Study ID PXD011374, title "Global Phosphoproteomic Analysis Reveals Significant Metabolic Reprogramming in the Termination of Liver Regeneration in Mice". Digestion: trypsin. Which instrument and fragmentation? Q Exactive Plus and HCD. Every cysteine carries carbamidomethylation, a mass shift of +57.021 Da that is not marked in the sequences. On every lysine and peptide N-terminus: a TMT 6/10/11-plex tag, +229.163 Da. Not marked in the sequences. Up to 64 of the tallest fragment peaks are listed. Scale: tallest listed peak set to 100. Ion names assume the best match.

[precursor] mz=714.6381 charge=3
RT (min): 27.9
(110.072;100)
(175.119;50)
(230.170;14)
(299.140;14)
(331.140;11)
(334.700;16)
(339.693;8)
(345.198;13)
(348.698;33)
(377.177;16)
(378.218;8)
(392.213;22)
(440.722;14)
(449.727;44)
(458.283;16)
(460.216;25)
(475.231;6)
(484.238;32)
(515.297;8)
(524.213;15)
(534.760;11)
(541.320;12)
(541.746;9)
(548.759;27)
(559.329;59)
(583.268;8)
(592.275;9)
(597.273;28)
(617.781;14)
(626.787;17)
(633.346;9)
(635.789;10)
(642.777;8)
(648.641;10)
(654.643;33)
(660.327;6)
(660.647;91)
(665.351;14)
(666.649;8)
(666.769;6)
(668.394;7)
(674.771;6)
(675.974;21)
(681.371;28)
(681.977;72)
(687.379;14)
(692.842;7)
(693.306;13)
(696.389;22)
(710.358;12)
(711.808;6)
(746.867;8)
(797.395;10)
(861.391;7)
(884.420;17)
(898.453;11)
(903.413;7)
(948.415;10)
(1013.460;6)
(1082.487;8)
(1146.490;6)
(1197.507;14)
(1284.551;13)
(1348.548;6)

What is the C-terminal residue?
Arginine, R.

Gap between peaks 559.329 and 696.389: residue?
Spacing 137.060 -> histidine (H), residue mass 137.059.

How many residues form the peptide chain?
The peptide is 16 residues long.

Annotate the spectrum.
y1 +R: 175.12
y3 +SD: 377.18
y4 +M(+15.99): 524.21
y5^2 +H: 331.14
y7 +SL: 861.39
y8 +S: 948.42
b1 +D: 345.20
b2 +L: 458.28
b3 +T: 559.33
b4 +H: 696.39
b4^2: 348.70
b5^2 +S: 392.21
b6 +D: 898.45
b6^2: 449.73
y4-64: 460.22
y5-64: 597.27
y5-64^2: 299.14
y6-64: 710.36
y7-64: 797.40
y8-64: 884.42
y9-64: 1013.46
y10-98: 1146.49
y12-98: 1348.55
y12-98^2: 674.77
b3-18: 541.32
b4-18^2: 339.69
b6-18^2: 440.72
b7-98^2: 484.24
b8-98^2: 548.76
b9-98^2: 592.28
b10-98^2: 635.79
a4: 668.39
parent-98^3: 681.98
parent-64^3: 693.31
immonium H: 110.07
cleaved tag: 230.17

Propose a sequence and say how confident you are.
* DLTHSDS(+79.97)ESSLHM(+15.99)SDR: 98%